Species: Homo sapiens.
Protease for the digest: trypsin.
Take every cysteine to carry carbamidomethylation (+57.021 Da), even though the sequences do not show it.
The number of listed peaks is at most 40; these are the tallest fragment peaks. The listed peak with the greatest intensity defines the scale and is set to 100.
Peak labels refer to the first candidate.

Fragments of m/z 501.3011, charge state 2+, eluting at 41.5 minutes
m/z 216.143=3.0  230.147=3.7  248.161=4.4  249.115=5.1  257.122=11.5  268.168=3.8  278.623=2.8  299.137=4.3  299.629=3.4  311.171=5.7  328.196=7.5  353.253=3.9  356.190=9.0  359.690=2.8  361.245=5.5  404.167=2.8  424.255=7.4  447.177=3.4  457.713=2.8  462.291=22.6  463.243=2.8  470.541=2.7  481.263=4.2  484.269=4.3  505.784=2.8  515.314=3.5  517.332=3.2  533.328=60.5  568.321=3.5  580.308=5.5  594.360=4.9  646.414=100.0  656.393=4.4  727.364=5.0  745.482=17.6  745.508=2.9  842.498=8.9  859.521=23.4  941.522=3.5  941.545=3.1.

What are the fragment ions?
y2-H2O (230.15), y2 (248.16), b3 (257.12), a4 (328.20), b4 (356.19), y3 (361.25), y4 (462.29), y5-H2O (515.31), y5 (533.33), y6 (646.41), y7 (745.48), y8-NH3 (842.50), y8 (859.52)

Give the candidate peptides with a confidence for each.
AANVLATITK, secure

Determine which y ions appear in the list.
y2, y3, y4, y5, y6, y7 and y8.

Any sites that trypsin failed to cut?
No site was missed.

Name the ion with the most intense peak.
The signal at m/z 646.414 corresponds to y6, namely the last 6 residues (LATITK), charge 1+.

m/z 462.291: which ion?
m/z 462.291 is labelled y4, which refers to the last 4 residues (TITK), charge 1+.